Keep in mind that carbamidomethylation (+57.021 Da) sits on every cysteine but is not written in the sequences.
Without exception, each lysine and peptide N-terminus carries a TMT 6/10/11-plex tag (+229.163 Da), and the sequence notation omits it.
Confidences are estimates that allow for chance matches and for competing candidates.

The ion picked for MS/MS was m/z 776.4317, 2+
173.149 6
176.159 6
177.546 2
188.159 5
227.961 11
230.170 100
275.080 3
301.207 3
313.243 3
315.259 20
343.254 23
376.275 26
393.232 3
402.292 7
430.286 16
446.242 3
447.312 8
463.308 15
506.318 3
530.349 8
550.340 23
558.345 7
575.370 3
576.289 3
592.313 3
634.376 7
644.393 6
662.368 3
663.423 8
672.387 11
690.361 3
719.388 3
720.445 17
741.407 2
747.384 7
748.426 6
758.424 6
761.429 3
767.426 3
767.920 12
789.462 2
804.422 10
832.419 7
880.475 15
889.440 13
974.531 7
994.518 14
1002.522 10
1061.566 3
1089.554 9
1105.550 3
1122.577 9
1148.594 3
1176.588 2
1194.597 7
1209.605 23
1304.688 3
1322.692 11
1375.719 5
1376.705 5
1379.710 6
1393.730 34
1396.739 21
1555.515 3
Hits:
  LSQNCGLSSK - 99%
Mods: only the fixed ones
Elemental formula: C59[13C]8H116N16[15N]2O21S
Calculated mass: 1550.8492 Da
Error: -0.2 ppm
Cleavages seen: 9 of 9
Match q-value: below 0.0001
Order not shown by the fragments: none
Marked peaks:
173.149 6 none
176.159 6 none
177.546 2 none
188.159 5 none
227.961 11 none
230.170 100 intact tag
275.080 3 internal NC
301.207 3 none
313.243 3 none
315.259 20 a1
343.254 23 b1
376.275 26 y1
393.232 3 none
402.292 7 a2
430.286 16 b2
446.242 3 none
447.312 8 none
463.308 15 y2
506.318 3 none
530.349 8 a3
550.340 23 y3
558.345 7 b3
575.370 3 none
576.289 3 none
592.313 3 none
634.376 7 none
644.393 6 a4
662.368 3 none
663.423 8 y4
672.387 11 b4
690.361 3 none
719.388 3 none
720.445 17 y5
741.407 2 none
747.384 7 none
748.426 6 none
758.424 6 none
761.429 3 none
767.426 3 precursor-H2O^2
767.920 12 precursor-NH3^2
789.462 2 none
804.422 10 a5
832.419 7 b5
880.475 15 y6
889.440 13 b6
974.531 7 a7
994.518 14 y7
1002.522 10 b7
1061.566 3 a8
1089.554 9 b8
1105.550 3 y8-NH3
1122.577 9 y8
1148.594 3 a9
1176.588 2 b9
1194.597 7 none
1209.605 23 y9
1304.688 3 none
1322.692 11 none
1375.719 5 none
1376.705 5 none
1379.710 6 none
1393.730 34 none
1396.739 21 none
1555.515 3 none

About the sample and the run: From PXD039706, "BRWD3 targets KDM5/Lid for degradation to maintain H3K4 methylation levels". Species of origin: Drosophila melanogaster. Sample details: material: embryos; time: 18-24 h after egg laying; extract: anti-HA immunoprecipitation; mixed conditions: BRWD3-HA IP and Oregon-R control IP, 3 replicates each. Proteolysis: trypsin. Spectra were recorded on Orbitrap Fusion using HCD fragmentation.